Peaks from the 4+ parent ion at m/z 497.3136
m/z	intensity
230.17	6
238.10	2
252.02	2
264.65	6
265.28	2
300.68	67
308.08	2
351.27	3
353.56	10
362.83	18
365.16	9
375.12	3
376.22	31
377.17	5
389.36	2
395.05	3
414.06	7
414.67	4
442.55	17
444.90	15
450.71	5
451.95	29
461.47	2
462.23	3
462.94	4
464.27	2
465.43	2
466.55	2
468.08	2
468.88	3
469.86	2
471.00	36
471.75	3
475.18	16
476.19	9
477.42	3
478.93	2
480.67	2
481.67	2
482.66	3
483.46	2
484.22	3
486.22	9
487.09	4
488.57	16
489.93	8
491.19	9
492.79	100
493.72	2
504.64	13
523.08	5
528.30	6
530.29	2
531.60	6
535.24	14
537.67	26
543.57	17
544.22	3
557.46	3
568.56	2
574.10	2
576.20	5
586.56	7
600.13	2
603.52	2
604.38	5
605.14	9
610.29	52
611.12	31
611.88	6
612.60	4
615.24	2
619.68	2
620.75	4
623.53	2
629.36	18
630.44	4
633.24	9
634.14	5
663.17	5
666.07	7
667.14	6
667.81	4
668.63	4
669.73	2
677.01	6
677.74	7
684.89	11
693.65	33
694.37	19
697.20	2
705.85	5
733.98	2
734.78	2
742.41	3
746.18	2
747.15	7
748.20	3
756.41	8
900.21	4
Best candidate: [+229.1629]-RVDEK[+229.1629]PGLGTVK[+229.1629]
Certainty: 99%
Could also be: n/a
Formula: C80[13C]12H159N20[15N]3O24; Precursor error: +0.6 ppm; Explained intensity: 48%; Bond coverage: 7 of 11; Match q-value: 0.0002; Precursor neutral mass: 1985.225 Da
Assignments: 300.68 (b(3)^2) | 365.16 (b(4)^2) | 376.22 (y(1)) | 377.17 (y(1) iso1) | 451.95 (b(8)^3) | 471.00 (b(9)^3) | 475.18 (y(2)) | 492.79 (p-18^4) | 504.64 (b(10)^3) | 537.67 (b(11)^3) | 543.57 (b(5)^2) | 576.20 (y(3)) | 629.36 (y(8)^2) | 633.24 (y(4)) | 634.14 (y(4) iso1) | 684.89 (y(9)-18^2) | 693.65 (y(9)^2) | 756.41 (b(10)^2)

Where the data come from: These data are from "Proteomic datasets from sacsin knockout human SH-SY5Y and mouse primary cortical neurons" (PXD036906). The sample under study is from Mus musculus. The digest was prepared with trypsin. The fragmentation method was CID. The fragment scans are low resolution (about ±0.5 m/z).